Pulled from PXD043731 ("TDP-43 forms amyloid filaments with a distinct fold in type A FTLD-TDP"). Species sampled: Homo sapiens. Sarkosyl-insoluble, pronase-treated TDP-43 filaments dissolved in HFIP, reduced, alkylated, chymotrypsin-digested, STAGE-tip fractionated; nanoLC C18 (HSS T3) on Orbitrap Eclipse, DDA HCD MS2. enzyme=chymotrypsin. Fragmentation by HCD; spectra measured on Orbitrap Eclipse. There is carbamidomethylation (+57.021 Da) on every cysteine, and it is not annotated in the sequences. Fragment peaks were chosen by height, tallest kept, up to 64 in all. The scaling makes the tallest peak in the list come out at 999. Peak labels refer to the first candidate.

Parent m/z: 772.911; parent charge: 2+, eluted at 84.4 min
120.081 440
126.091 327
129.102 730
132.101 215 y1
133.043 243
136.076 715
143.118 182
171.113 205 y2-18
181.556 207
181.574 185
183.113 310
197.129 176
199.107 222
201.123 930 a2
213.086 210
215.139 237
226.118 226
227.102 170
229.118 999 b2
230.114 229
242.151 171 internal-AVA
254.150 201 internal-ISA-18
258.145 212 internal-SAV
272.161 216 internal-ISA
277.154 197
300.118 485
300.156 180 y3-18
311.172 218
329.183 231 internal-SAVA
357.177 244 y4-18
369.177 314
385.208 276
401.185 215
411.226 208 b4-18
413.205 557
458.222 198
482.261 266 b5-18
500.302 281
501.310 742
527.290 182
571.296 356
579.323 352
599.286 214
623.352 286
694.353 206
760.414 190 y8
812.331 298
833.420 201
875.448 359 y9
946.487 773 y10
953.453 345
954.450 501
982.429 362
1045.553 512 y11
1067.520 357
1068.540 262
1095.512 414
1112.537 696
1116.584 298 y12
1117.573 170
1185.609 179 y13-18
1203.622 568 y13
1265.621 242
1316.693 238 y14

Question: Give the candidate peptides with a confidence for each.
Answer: EVISAVADKLGSGEGL (99%)

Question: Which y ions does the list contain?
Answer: y1, y8, y9, y10, y11, y12, y13 and y14.